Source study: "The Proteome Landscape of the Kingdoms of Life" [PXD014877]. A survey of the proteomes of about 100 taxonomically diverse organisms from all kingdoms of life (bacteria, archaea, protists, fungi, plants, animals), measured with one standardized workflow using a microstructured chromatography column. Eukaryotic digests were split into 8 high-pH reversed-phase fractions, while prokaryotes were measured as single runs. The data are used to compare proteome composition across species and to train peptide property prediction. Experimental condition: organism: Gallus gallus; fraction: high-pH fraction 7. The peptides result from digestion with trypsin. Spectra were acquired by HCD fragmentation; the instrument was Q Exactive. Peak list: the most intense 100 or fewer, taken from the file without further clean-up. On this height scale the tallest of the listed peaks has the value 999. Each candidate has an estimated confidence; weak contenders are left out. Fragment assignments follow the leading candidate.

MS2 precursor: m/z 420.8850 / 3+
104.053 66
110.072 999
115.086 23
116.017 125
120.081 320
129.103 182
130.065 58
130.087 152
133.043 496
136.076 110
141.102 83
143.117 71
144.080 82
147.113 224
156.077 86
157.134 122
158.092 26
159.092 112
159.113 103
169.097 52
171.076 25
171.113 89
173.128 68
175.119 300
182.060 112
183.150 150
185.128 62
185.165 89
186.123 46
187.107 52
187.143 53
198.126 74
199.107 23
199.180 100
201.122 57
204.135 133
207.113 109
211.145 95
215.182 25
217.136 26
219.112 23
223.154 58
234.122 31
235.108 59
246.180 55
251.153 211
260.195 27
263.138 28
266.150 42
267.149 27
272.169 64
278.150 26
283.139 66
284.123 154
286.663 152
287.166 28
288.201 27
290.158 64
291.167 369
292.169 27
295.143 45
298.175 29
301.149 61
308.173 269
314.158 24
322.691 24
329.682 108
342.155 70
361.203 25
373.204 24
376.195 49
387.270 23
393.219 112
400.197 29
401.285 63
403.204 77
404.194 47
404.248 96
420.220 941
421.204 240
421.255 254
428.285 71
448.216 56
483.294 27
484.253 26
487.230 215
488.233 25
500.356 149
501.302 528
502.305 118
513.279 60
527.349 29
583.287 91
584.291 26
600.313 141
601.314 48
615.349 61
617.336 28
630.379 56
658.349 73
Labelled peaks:
129.103  y1-H2O
130.087  y1-NH3
133.043  immonium C(cam)
147.113  y1
159.092  immonium W
186.123  y2-H2O
187.107  y2-NH3
204.135  y2
251.153  y5++
283.139  b2-H2O
284.123  b2-NH3
291.167  y3
292.169  y3 iso1
298.175  PLS internal
301.149  b2
404.248  y4
483.294  y5-H2O
487.230  b3
488.233  b3 iso1
501.302  y5
502.305  y5 iso1
583.287  b4-NH3
584.291  b4-NH3 iso1
600.313  b4
601.314  b4 iso1
Call: DK[Carbamidomethyl]WLC[Carbamidomethyl]PLSGK (0.40) or [Carbamidomethyl]-DKWLC[Carbamidomethyl]PLSGK (0.30)
The peaks do not settle the modification site.